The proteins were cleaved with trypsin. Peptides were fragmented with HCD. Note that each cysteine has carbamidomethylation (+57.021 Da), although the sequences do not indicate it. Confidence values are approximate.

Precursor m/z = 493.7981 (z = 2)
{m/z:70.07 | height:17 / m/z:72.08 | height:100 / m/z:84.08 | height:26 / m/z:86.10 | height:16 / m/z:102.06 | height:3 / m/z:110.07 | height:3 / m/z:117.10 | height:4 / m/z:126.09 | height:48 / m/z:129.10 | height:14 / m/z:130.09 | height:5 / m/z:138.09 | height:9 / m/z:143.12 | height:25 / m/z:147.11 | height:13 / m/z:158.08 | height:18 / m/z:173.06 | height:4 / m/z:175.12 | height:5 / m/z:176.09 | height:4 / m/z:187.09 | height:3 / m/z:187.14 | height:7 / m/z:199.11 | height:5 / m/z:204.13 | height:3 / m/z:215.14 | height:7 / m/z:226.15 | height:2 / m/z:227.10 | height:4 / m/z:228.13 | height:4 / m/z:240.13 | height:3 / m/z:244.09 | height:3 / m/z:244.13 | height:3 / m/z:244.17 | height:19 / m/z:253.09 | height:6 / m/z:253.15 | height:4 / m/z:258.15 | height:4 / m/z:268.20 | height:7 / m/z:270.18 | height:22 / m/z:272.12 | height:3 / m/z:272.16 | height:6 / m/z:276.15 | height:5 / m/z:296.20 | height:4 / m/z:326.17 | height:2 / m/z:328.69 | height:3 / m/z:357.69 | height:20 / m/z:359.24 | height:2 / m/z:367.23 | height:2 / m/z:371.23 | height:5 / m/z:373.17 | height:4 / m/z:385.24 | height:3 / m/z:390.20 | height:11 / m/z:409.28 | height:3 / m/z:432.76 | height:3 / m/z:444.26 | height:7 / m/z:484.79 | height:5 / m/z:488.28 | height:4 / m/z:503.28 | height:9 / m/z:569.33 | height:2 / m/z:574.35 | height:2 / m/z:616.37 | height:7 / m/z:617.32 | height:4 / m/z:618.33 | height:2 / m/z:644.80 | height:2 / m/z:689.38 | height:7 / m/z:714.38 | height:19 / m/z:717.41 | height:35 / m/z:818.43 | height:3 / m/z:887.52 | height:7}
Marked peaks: 147.11 y1 +K, 276.15 y2 +E, 390.20 y3 +N, 503.28 y4 +L, 616.37 y5 +L, 717.41 y6 +T, 887.52 y7 +K(ac), 444.26 y7++, 270.18 b2 +VK(ac), 371.23 b3 +T, 129.10 y1-H2O, 130.09 y1-NH3, 258.15 y2-H2O, 373.17 y3-NH3, 253.15 b2-NH3, 484.79 parent-H2O++, 187.14 int(TL-CO), 215.14 int(TL), 228.13 int(LN), 244.09 int(NE), 244.17 int(K(ac)T-CO), 272.16 int(K(ac)T), 367.23 int(K(ac)TL-H2O), 385.24 int(K(ac)TL), 72.08 imm(V), 84.08 imm(K-NH3), 86.10 imm(L/I), 102.06 imm(E), 126.09 imm(K(ac)-NH3), 143.12 imm(K(ac))
Peptide call: VK(ac)TLLNEK [90%]
Mods: acetylation on K2; Explained intensity: 70%; Bond coverage: 7 of 7; Observed mass: 985.582 Da; Residues the ladder does not order: none